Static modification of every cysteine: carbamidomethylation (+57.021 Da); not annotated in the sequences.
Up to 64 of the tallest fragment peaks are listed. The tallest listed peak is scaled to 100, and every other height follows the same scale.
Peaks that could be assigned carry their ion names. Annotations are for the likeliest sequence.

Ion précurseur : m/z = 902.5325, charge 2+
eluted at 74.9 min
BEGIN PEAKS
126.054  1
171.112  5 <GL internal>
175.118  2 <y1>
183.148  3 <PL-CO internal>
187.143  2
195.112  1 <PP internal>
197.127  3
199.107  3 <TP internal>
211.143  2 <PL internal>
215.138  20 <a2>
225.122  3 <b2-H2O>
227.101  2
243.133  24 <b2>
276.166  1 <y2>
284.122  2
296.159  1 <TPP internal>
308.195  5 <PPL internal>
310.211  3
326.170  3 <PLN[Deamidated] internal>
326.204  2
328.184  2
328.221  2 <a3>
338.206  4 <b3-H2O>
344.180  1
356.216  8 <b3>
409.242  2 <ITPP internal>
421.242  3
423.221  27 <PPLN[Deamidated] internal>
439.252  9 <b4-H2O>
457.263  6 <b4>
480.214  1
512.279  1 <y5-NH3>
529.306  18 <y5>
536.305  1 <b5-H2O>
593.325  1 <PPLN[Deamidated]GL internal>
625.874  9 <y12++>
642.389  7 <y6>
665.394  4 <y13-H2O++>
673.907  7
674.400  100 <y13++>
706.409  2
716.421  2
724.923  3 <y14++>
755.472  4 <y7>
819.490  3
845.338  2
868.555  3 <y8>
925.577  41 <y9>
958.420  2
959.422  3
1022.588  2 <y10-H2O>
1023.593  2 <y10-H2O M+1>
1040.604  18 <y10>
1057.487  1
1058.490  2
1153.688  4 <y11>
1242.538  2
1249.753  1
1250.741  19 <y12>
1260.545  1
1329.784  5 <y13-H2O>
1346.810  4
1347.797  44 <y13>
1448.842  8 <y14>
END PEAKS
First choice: ELITPPLN[Deamidated]GLILPGVTR
P(correct): 99%
Alternative assignments: none close
Molecular formula: C83H142N20O24
Mass error: -0.1 ppm
Intensity explained: 89%
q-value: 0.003
Protein: Branched-chain-amino-acid aminotransferase (LOC116306378, A0A6P8J2J0)
Protein positions: 178-194
Residues the ladder does not order: E1-L2, P13-V15

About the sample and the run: The sample was prepared from Actinia fragacea. Experimental condition: extract: SDT buffer protein extract, trypsin digest. The peptides result from digestion with trypsin. These spectra were measured on Q Exactive HF.